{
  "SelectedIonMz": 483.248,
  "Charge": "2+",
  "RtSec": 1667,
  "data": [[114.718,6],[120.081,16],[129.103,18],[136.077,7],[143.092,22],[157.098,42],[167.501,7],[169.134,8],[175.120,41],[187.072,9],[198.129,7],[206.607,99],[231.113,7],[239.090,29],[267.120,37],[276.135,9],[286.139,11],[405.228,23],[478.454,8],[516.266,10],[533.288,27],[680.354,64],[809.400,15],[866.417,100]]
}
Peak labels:
| m/z | ion |
|---|---|
| 175.120 | y1 +R |
| 405.228 | y3 +MV |
| 533.288 | y4 +Q |
| 680.354 | y5 +F |
| 809.400 | y6 +E |
| 866.417 | y7 +G |
| 157.098 | b2 +VG |
| 286.139 | b3 +E |
| 516.266 | y4-NH3 |
| 129.103 | a2 |
| 187.072 | int GE |
| 276.135 | int FQ |
| 120.081 | immonium F |
Interpretation: VGEFQMVR
Match confidence: 99%
Alternatives: none found
PTMs: none
Chemical formula: C42H68N12O12S
Calculated mass: 964.4800 Da
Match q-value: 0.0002
Source protein: Uncharacterized protein (PFDSM3638_04585, A0A5C0XNS3)
Residues: 63-70
Taxon: Pyrococcus furiosus
Neutral mass: 964.481 Da
Order taken from the database: M6-V7

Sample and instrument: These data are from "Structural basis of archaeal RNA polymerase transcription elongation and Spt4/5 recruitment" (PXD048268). Biological source: Pyrococcus furiosus. Experimental condition: material: His-tag affinity eluate from cell lysate; genotype: His-tagged rpoD (RNA polymerase subunit D); treatment: pulldown bait: His-tagged RNA polymerase; time: 12 hours growth; medium: half-strength SME with yeast extract, peptone, pyruvate; setting: 95 °C, anaerobic. Digestion of the proteins employed trypsin. The measurements were made on Q Exactive HF.